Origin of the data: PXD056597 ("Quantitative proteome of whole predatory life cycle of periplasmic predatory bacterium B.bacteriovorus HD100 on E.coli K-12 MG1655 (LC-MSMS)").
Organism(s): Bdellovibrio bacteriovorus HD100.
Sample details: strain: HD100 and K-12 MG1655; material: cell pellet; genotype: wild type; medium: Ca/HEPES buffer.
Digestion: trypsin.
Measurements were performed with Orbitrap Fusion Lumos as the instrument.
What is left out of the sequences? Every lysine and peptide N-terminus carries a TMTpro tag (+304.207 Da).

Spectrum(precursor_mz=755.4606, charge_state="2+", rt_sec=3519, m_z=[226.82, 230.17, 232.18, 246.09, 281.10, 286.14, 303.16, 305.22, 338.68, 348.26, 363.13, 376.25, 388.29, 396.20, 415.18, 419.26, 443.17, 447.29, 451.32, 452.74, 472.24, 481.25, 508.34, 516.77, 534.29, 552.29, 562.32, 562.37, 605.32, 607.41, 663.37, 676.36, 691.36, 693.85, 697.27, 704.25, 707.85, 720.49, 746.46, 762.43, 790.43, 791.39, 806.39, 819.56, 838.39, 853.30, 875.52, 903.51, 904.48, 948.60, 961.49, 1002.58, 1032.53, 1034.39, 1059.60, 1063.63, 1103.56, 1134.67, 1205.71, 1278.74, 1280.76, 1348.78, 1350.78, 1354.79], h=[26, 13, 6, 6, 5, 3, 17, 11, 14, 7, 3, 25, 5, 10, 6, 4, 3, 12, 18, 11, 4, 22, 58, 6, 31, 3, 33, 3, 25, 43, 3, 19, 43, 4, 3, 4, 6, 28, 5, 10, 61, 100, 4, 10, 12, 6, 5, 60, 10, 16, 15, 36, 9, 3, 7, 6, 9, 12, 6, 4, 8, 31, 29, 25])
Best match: AADEVIVGK (prob. 99%)
Chemical formula: C55[13C]14H118N12[15N]4O20; Matched intensity: 49%; Bonds covered: 8 of 8; Protein match: Fumarate hydratase class II (fumC, Q6MNE0); Taxon: Bdellovibrio bacteriovorus; Measured neutral mass: 1508.907 Da
Peak assignments:
tag ion 305.22
a1+ 348.26
b1+ 376.25
internal ADEV 415.18
b2+ 447.29
y1+ 451.32
y2+ 508.34
b3+ 562.32
y3+ 607.41
a4+ 663.37
b4+ 691.36
y4+ 720.49
p-H2O++ 746.46
a5+ 762.43
b5+ 790.43
y5+ 819.56
a6+ 875.52
b6+ 903.51
y6+ 948.60
b7+ 1002.58
b8+ 1059.60
y7+ 1063.63
y8+ 1134.67